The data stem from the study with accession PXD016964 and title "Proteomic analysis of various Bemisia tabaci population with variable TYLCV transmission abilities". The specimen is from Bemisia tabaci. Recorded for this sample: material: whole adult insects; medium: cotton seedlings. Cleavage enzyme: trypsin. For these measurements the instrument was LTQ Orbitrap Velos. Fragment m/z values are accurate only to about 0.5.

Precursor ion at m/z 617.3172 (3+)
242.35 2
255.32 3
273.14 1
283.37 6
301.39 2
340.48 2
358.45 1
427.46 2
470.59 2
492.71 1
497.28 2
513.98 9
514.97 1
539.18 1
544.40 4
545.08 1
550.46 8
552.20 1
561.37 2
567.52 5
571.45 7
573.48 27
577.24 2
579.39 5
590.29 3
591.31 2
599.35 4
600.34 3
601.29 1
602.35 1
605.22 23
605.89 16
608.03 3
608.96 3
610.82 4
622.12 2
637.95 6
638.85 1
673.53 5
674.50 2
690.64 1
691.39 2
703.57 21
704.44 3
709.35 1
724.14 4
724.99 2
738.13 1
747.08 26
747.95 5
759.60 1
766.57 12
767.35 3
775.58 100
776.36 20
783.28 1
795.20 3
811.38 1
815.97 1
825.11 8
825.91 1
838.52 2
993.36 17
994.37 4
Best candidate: GGSVGSYTDSPGIEVIRR - confident, 99%
Formula: C78H128N24O28 | Calculated mass: 1848.9330 Da | Precursor error: -1.7 ppm | Explained intensity: 51% | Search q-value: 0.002 | From protein: alanine transaminase (BEMITA_LOCUS6009, A0A9P0A6W7) | Location: 154-171 | Organism: Bemisia tabaci | Residues whose order the peaks leave open: G1-S3, S10-R18
Marked peaks:
242.35 2 ?
255.32 3 ?
273.14 1 ?
283.37 6 ?
301.39 2 ?
340.48 2 ?
358.45 1 ?
427.46 2 ?
470.59 2 ?
492.71 1 ?
497.28 2 ?
513.98 9 y9^2
514.97 1 ?
539.18 1 ?
544.40 4 ?
545.08 1 ?
550.46 8 ?
552.20 1 ?
561.37 2 ?
567.52 5 ?
571.45 7 y10^2
573.48 27 y16-H2O^3
577.24 2 ?
579.39 5 ?
590.29 3 ?
591.31 2 ?
599.35 4 ?
600.34 3 ?
601.29 1 ?
602.35 1 ?
605.22 23 ?
605.89 16 ?
608.03 3 ?
608.96 3 ?
610.82 4 ?
622.12 2 y11^2
637.95 6 ?
638.85 1 ?
673.53 5 ?
674.50 2 ?
690.64 1 ?
691.39 2 ?
703.57 21 y12^2
704.44 3 ?
709.35 1 ?
724.14 4 ?
724.99 2 ?
738.13 1 ?
747.08 26 y13^2
747.95 5 ?
759.60 1 ?
766.57 12 y14-H2O^2
767.35 3 ?
775.58 100 y14^2
776.36 20 ?
783.28 1 ?
795.20 3 ?
811.38 1 ?
815.97 1 ?
825.11 8 y15^2
825.91 1 ?
838.52 2 ?
993.36 17 ?
994.37 4 ?